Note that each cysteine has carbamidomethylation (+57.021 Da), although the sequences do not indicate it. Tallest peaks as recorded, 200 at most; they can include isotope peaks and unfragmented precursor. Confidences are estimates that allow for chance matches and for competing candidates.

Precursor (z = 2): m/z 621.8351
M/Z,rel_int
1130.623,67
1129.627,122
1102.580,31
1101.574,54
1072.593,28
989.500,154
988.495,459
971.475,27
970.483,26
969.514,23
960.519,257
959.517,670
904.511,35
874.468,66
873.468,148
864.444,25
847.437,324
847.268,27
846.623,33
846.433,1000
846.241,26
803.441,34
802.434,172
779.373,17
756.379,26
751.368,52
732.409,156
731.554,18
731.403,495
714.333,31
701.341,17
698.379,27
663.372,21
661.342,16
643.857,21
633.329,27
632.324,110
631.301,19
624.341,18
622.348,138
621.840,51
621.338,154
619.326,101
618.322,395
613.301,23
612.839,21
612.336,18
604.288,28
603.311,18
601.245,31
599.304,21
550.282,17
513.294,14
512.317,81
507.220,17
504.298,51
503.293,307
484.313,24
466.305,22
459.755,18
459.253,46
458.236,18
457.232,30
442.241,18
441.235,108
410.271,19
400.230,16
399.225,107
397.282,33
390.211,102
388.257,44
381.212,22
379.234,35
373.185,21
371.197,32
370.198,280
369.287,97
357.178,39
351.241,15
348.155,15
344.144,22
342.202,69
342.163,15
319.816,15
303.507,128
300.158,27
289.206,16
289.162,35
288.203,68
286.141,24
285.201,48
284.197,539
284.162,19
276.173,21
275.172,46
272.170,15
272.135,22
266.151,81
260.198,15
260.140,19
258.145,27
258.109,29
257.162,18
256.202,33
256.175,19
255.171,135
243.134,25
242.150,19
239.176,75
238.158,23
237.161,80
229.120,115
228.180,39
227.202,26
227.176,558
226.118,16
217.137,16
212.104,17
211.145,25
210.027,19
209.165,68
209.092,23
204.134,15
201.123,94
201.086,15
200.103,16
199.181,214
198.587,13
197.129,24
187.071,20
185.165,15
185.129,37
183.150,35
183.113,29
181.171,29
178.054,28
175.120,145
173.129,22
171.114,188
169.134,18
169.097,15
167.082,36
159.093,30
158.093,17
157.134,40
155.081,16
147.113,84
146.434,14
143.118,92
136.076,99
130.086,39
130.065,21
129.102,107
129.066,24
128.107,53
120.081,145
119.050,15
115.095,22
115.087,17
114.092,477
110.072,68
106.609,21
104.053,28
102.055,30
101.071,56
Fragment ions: 147.113 y1; 275.172 y2; 388.257 y3; 632.324 y5; 731.403 y6; 802.434 y7; 873.468 y8; 988.495 y9; 1101.574 y10; 255.171 b2; 370.198 b3; 441.235 b4; 129.102 y1-H2O; 130.086 y1-NH3; 257.162 y2-H2O; 258.145 y2-NH3; 970.483 y9-H2O; 971.475 y9-NH3; 237.161 b2-H2O; 114.092 a1; 227.176 a2; 342.202 a3; 242.150 int(AAV); 258.109 int(DAA); 300.158 int(LDA); 344.144 int(VED); 357.178 int(DLQ); 371.197 int(LDAA); 457.232 int(VEDL); 101.071 imm Q; 102.055 imm E; 115.095 a1 isotope; 228.180 a2 isotope; 256.175 b2 isotope; 276.173 y2 isotope; 442.241 b4 isotope; 458.236 int(VEDL) isotope; 633.329 y5 isotope; 732.409 y6 isotope; 803.441 y7 isotope; 874.468 y8 isotope; 989.500 y9 isotope; 1102.580 y10 isotope
Proposed sequence: (+42.01)-VLDAAVEDLQK, 0.70 or none of these, 0.30

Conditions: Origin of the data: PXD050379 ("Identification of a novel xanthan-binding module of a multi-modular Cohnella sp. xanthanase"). The sample material stems from Cohnella sp. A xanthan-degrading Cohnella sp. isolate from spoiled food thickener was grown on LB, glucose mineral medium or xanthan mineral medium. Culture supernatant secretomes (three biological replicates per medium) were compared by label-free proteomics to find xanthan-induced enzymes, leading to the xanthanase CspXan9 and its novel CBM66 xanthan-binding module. Sample details: strain: 56 VKM B-36720; genome: JAZDQE000000000; material: culture supernatant (secretome); extract: in-gel tryptic digest. Proteolysis was carried out with trypsin. Tandem mass spectra were obtained on Q Exactive HF by means of HCD fragmentation.